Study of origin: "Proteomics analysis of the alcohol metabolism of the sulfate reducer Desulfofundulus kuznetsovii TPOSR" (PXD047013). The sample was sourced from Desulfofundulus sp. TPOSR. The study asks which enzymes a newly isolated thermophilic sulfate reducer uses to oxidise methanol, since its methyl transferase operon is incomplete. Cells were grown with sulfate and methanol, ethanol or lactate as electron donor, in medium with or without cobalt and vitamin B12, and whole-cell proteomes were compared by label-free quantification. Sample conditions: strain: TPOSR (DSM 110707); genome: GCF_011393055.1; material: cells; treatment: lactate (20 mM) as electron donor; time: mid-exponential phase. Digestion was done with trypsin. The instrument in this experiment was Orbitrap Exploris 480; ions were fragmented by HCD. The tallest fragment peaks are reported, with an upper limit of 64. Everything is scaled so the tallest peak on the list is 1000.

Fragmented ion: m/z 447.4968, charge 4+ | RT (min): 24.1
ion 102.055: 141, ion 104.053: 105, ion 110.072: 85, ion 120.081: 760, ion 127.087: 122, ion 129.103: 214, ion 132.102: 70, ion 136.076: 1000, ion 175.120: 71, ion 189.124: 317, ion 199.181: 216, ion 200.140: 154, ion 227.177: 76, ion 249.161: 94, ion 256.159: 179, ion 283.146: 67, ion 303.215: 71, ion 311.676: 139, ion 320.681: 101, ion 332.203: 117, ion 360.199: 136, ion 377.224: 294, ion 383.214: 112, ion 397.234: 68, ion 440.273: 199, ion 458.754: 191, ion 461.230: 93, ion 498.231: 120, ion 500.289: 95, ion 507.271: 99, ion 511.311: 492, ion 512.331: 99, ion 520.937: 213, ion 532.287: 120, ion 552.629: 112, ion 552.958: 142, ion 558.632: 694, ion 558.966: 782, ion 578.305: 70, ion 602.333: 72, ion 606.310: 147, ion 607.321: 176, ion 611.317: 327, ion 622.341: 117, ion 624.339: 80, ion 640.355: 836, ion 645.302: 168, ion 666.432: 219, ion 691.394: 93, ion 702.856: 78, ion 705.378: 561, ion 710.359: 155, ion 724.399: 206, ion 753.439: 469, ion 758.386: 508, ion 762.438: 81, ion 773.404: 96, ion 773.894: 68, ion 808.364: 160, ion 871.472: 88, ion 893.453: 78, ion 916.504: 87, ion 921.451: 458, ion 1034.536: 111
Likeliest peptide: LLK[Formyl]PEDFYLEAHRK, moderate, 80%
Precursor neutral mass: 1785.958 Da
Peak assignments:
102.06	E immonium
110.07	H immonium
120.08	F immonium
129.10	y1-H2O+
136.08	Y immonium
199.18	a2+
227.18	b2+
256.16	y4++
303.22	y2+
311.68	y5-H2O++
320.68	y5++
377.22	y6++
440.27	y3+
458.75	y7++
511.31	y4+
520.94	y12+++
532.29	y8++
558.63	y13+++
558.97	y13+++ M+1
622.34	y5-H2O+
640.36	y5+
702.86	y11++
724.40	b6+
753.44	y6+
871.47	b7+
916.50	y7+
1034.54	b8+